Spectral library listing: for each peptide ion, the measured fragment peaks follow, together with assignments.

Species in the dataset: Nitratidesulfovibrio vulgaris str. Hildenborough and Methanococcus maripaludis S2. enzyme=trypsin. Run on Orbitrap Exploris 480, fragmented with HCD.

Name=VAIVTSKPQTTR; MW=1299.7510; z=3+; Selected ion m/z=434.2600
m/z (Th)  RA  assignment
101.071  9  Imm-Q
102.055  9
110.072  30
112.087  7  Imm-R-NH3
113.071  8
129.103  100
130.087  35
136.076  56
143.119  18  a2
147.113  48
157.133  10
158.093  17  y1-NH3
159.077  8
159.092  18
171.114  23  b2
175.120  88  y1
185.165  17
201.088  20
213.159  8
216.135  24
234.146  37
255.149  8
272.126  18
272.176  20
346.211  12
355.657  19
356.165  11
399.182  35
400.166  14
416.208  65
417.193  39
425.240  29
426.734  9
427.239  15
459.292  11
459.753  45  y8^2+
472.322  11
509.290  24  y9^2+
517.256  14
520.254  19
521.257  31
554.259  11
571.333  46
573.797  12
575.308  9
602.325  62  y5
605.341  13
606.346  30
633.339  22
634.341  65
653.324  8
684.417  23
693.383  16
703.365  14
720.360  10
721.373  54
730.414  8  y6
738.383  9
739.383  16
742.344  11
743.353  13
754.373  22
817.458  16  y7
918.510  18  y8
Confidence in the match: near certain

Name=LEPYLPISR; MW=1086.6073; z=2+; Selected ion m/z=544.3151
m/z (Th)  RA  assignment
102.056  4  Imm-E
110.072  2
120.082  2
129.103  2
131.082  5
136.076  7  Imm-Y
159.078  2
175.120  6  y1
183.150  1
197.130  2
199.182  3
215.140  36  a2
227.177  2
233.099  1
233.130  33  int. PY-CO
236.649  2  y4^2+
237.124  1
243.135  18  b2
245.127  1  y2-NH3
249.161  1
261.125  49  int. PY
271.178  1
288.206  2
293.192  1  y5^2+
344.162  1
372.156  2
374.209  19  int. PYL
375.217  2
378.142  1
387.274  6
396.154  2
423.250  62  y7^2+
454.280  1  y4-H2O
455.263  5  y4-NH3
471.263  1  int. PYLP
472.290  98  y4
495.223  1
526.231  1
550.339  8
554.224  3
568.347  1  y5-NH3
585.375  53  y5
651.384  8
653.289  4
746.390  2
747.397  3
748.261  1
748.439  36  y6
827.478  1  y7-H2O
828.457  3
845.493  100  y7
847.469  2
859.478  2
860.481  5
865.481  3
881.403  6
956.521  3  y8-H2O
974.541  2  y8
978.568  4
980.469  1
1077.635  2
Confidence in the match: near certain